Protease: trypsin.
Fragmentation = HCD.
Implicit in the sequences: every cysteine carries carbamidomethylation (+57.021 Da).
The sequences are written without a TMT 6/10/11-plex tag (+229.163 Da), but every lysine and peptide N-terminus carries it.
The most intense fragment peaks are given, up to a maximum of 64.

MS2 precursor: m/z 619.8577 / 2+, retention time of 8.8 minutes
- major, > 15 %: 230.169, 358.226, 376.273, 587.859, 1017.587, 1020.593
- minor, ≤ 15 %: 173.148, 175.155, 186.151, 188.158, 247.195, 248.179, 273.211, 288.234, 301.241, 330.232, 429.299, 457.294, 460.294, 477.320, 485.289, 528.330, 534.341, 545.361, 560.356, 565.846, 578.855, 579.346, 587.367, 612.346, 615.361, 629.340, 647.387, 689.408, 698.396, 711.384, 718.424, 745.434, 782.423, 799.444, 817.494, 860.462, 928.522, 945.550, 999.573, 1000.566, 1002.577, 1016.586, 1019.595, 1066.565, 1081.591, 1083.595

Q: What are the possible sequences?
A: QVASM(+15.99)TK
Certainty: 0.99

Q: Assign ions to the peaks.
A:
| m/z | ion |
|---|---|
| 376.27 | y1 |
| 477.32 | y2 |
| 711.38 | y4 |
| 782.42 | y5 |
| 358.23 | b1 |
| 457.29 | b2 |
| 528.33 | b3 |
| 615.36 | b4 |
| 460.29 | y2-17 |
| 560.36 | y3-64 |
| 647.39 | y4-64 |
| 718.42 | y5-64 |
| 817.49 | y6-64 |
| 698.40 | b5-64 |
| 799.44 | b6-64 |
| 330.23 | a1 |
| 429.30 | a2 |
| 587.37 | a4 |
| 587.86 | p-64^2 |
| 230.17 | intact tag |

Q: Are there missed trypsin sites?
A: None present.

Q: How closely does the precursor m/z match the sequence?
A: Since the calculated m/z is 619.8626, the error works out to -7.9 ppm.

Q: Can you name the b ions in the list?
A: b1, b2, b3 and b4.

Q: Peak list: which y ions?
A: y1, y2, y4 and y5.